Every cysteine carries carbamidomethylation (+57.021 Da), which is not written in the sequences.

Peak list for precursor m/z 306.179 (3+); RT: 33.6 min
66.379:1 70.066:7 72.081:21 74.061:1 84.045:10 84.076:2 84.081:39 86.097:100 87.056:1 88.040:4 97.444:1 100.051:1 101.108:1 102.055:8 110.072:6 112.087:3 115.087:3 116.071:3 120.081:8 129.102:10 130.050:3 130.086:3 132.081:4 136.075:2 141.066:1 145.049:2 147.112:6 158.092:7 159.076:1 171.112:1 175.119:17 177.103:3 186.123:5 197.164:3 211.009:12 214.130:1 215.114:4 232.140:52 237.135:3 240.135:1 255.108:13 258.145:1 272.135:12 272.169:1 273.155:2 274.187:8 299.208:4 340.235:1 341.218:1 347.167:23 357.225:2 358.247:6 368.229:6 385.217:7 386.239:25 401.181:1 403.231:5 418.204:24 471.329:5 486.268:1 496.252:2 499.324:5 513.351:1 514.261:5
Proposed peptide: KGSLLADGR, confident
Chemical formula: C38H69N13O13 | Explained intensity: 64% | Order taken from the database: K1-G2
Labelled peaks:
  175.12 y1
  232.14 y2
  347.17 y3
  418.20 y4
  186.12 b2
  273.16 b3
  386.24 b4
  499.32 b5
  158.09 y1-NH3
  214.13 y2-H2O
  215.11 y2-NH3
  401.18 y4-NH3
  514.26 y5-NH3
  368.23 b4-H2O
  101.11 a1
  358.25 a4
  471.33 a5
  240.14 int GSL-H2O
  258.15 int GSL
  84.08 K-NH3 immonium
  86.10 L/I immonium
  88.04 D immonium
  112.09 R-NH3 immonium

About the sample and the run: Enzyme: trypsin. What were the spectra measured on? Q Exactive Plus.